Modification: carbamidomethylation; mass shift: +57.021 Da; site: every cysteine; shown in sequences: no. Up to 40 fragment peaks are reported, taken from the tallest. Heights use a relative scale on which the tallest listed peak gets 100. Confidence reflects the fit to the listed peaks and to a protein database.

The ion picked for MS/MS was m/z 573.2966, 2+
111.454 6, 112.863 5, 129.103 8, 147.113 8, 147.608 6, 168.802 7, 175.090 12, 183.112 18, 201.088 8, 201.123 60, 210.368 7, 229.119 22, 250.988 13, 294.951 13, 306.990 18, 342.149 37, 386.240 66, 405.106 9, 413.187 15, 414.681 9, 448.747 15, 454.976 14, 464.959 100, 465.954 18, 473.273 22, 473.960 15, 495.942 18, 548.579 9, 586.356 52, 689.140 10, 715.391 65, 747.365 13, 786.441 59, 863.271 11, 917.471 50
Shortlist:
1. Q[Deamidated]VMAELSPAAK	very strong, 99%
Modifications: deamidation on Q1; Calculated monoisotopic mass: 1144.5798 Da; Explained intensity: 58%; Backbone bonds with an ion: 7 of 10; Protein's organism: Homo sapiens; Stretches of unproven order: Q1-V2, P8-A10
Marked peaks:
- 129.103: y1-H2O
- 147.113: y1
- 201.088: internal-AE
- 201.123: a2
- 229.119: b2
- 342.149: b3-H2O
- 386.240: y4
- 413.187: b4-H2O
- 473.273: y5
- 586.356: y6
- 715.391: y7
- 786.441: y8
- 917.471: y9

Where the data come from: Taxon: Homo sapiens. Fragmentation by HCD.